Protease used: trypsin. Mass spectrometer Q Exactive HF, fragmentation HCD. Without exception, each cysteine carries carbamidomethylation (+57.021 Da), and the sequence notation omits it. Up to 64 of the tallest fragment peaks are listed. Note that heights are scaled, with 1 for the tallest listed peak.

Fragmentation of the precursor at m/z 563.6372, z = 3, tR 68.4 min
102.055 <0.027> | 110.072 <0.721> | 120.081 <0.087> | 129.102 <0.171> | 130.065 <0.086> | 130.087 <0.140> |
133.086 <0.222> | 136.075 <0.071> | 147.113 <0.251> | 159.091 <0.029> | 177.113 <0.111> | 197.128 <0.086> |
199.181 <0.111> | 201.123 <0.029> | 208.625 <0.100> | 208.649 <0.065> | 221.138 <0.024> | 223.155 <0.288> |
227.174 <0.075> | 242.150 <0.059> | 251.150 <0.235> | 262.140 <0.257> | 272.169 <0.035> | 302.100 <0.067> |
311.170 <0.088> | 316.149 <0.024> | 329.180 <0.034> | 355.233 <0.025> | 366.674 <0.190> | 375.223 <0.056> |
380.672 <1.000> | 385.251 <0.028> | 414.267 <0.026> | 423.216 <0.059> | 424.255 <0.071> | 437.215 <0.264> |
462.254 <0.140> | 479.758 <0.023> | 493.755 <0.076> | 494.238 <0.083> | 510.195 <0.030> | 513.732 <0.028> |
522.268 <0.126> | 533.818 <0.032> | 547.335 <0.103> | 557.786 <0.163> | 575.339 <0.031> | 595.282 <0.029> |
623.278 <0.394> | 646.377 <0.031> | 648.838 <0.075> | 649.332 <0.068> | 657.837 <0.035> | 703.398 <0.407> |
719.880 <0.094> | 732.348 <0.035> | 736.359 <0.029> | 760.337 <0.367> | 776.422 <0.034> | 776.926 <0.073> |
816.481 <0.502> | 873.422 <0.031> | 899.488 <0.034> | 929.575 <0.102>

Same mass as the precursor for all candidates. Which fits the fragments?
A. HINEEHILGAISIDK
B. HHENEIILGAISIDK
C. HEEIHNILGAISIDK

A, which is HINEEHILGAISIDK. The matched b and y ions number 23 for A, 18 for B and 18 for C.

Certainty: confident
Peak assignments: [(102.055, "E immonium"), (110.072, "H immonium"), (129.102, "y(1)-H2O"), (130.087, "y(1)-NH3"), (147.113, "y(1)"), (199.181, "int IL-CO"), (201.123, "int IS"), (223.155, "a(2)"), (227.174, "int IL"), (242.150, "int LGA"), (251.150, "b(2)"), (262.140, "y(2)"), (316.149, "int SID"), (329.180, "int GAIS"), (355.233, "int ILGA"), (375.223, "y(3)"), (380.672, "b(6)^2"), (437.215, "b(7)^2"), (462.254, "y(4)"), (493.755, "b(8)^2"), (494.238, "b(4)"), (510.195, "int NEEH"), (522.268, "b(9)^2"), (533.818, "y(10)^2"), (557.786, "b(10)^2"), (575.339, "y(5)"), (595.282, "a(5)"), (623.278, "b(5)"), (646.377, "y(6)"), (648.838, "b(12)-H2O^2"), (649.332, "b(12)-NH3^2"), (657.837, "b(12)^2"), (703.398, "y(7)"), (719.880, "y(13)^2"), (760.337, "b(6)"), (776.422, "y(14)^2"), (816.481, "y(8)"), (873.422, "b(7)"), (929.575, "y(9)")]